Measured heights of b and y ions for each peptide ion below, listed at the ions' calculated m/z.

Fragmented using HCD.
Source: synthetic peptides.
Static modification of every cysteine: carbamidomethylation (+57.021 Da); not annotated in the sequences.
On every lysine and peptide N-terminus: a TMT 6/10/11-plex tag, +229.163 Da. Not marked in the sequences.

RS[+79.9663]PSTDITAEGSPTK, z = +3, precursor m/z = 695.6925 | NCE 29
287.692 30 y3++
331.208 4 y4++
369.181 3 b4++
376.276 39 y1
477.218 51 b6++
477.323 11 y2
533.760 22 b7++
553.270 4 b2
574.376 100 y3
584.284 5 b8++
619.803 16 b9++
661.408 23 y4
684.324 60 b10++
712.835 24 b11++
718.430 57 y5
756.351 22 b12++
766.904 10 y13++
847.472 23 y6
918.509 17 y7
953.429 4 b6
1019.557 13 y8
1132.641 7 y9

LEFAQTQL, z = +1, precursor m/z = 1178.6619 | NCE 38
260.160 1 y2
343.254 39 b1
361.208 1 y3
472.297 100 b2
619.365 56 b3
690.402 39 b4
818.461 27 b5
919.509 6 b6
1047.567 3 b7

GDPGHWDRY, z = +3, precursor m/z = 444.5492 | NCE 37
182.081 4 y1
287.192 7 b1
338.182 17 y2
388.677 13 y5++
402.219 100 b2
417.188 3 y6++
453.209 10 y3
465.714 3 y7++
499.271 5 b3
556.293 33 b4
639.289 50 y4
693.352 1 b5
776.347 8 y5
833.369 16 y6
930.422 1 y7

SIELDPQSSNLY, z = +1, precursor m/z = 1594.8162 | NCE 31
317.202 4 b1
430.286 5 b2
559.329 17 b3
672.413 10 b4
787.440 100 b5
808.384 7 y7
884.493 2 b6
1012.551 6 b7
1099.583 4 b8
1186.615 3 b9
1300.658 8 b10
1413.742 5 b11

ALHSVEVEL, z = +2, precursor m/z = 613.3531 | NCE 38
132.102 3 y1
261.145 2 y2
301.207 5 b1
319.695 71 b4++
369.229 23 b5++
414.291 20 b2
433.750 100 b6++
483.285 8 b7++
547.806 3 b8++
551.350 18 b3
638.382 17 b4
737.451 6 b5
866.493 13 b6
965.562 2 b7

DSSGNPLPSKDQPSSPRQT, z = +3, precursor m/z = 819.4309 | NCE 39
248.124 3 y2
345.197 33 b1
432.229 11 b2
501.278 13 y4
508.244 1 y9++
519.261 13 b3
576.283 27 b4
588.310 5 y5
675.342 3 y6
686.873 1 y10++
690.326 100 b5
721.406 2 b10++
730.389 1 y11++
772.395 14 y7
778.915 28 y12++
787.378 11 b6
842.949 4 b12++
883.984 4 y14++
900.453 38 y8
969.516 3 y16++
1015.480 3 y9
1056.548 4 y18++
1459.770 1 y11
1556.823 8 y12

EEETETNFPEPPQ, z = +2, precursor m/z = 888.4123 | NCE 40
147.076 36 y1
244.129 100 y2
341.182 88 y3
359.213 12 b1
488.255 15 b2
617.298 20 b3
718.346 10 b4
847.388 16 b5
948.436 9 b6
1062.479 17 b7
1209.547 4 b8

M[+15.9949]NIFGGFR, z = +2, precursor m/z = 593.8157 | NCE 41
175.119 100 y1
322.187 6 y2
377.206 5 b1
379.209 6 y3
436.230 21 y4
491.249 17 b2
583.299 29 y5
604.333 9 b3
696.383 17 y6
751.401 4 b4
808.422 6 b5
810.426 53 y7
865.444 12 b6

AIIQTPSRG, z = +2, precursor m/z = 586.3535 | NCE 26
232.140 5 y2
301.207 66 b1
414.291 56 b2
416.225 18 y4
517.273 15 y5
527.375 40 b3
548.837 100 b8++
645.331 36 y6
655.434 50 b4
756.482 92 b5
758.416 59 y7
871.500 71 y8
940.567 8 b7